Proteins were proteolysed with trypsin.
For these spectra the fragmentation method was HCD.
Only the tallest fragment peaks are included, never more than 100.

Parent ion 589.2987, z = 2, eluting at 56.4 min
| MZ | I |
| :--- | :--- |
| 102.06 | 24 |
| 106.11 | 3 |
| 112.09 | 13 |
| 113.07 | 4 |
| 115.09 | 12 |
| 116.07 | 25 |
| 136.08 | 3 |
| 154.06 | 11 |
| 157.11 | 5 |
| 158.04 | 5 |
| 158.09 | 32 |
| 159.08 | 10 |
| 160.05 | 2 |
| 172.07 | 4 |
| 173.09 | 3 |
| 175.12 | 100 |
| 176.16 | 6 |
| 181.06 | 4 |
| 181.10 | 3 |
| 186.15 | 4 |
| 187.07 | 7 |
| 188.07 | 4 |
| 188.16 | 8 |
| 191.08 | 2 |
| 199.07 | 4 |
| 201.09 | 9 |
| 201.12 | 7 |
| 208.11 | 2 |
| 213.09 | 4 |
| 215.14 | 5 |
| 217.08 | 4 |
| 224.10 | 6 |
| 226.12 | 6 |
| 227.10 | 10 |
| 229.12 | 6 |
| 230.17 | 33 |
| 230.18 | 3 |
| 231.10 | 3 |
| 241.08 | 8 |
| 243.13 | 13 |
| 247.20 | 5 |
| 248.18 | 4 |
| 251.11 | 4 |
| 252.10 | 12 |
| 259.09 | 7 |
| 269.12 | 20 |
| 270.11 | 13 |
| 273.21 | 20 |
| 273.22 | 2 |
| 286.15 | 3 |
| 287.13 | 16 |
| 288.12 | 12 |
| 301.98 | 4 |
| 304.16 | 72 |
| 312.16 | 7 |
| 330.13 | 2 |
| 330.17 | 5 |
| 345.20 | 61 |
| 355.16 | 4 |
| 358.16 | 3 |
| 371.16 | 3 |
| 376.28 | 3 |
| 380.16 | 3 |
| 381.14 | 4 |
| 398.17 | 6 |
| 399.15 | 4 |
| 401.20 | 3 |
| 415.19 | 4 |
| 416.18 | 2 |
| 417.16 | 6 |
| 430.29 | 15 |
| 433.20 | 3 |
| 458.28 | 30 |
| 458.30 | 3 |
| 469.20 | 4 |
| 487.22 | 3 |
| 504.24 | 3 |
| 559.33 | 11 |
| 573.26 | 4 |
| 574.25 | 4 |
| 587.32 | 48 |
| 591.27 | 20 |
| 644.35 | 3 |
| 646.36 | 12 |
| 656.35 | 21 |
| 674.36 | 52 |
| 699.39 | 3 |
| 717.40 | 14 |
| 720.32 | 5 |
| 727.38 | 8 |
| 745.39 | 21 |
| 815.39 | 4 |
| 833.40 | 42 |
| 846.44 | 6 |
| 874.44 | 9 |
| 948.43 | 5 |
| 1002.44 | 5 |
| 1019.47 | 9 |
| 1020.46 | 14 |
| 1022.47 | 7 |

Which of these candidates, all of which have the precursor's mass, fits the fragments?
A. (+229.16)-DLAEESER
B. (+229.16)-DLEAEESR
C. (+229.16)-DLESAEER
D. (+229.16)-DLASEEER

(+229.16)-DLESAEER, listed as C.

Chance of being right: 0.99
Matched peaks: Imm-E = 102.06, Imm-R-17 = 112.09, y1-18 = 157.11, y1-17 = 158.09, internal SA = 159.08, internal AE-28 = 173.09, y1 = 175.12, internal ES-18 = 199.07, internal AE = 201.09, internal LE-28 = 215.14, internal ES = 217.08, intact tag = 230.17, internal EE-28 = 231.10, internal EE-18 = 241.08, internal LE = 243.13, internal EE = 259.09, internal ESA-18 = 270.11, y2-18 = 286.15, y2-17 = 287.13, internal ESA = 288.12, y2 = 304.16, internal LES-18 = 312.16, internal AEE = 330.13, internal LES = 330.17, b1 = 345.20, internal LESA = 401.20, y3-18 = 415.19, y3-17 = 416.18, internal ESAE = 417.16, a2 = 430.29, y3 = 433.20, b2 = 458.28, y4-17 = 487.22, y4 = 504.24, a3 = 559.33, y5-18 = 573.26, y5-17 = 574.25, b3 = 587.32, y5 = 591.27, a4 = 646.36, b4-18 = 656.35, b4 = 674.36, a5 = 717.40, y6 = 720.32, b5-18 = 727.38, b5 = 745.39, y7-18 = 815.39, y7 = 833.40, a6 = 846.44, b6 = 874.44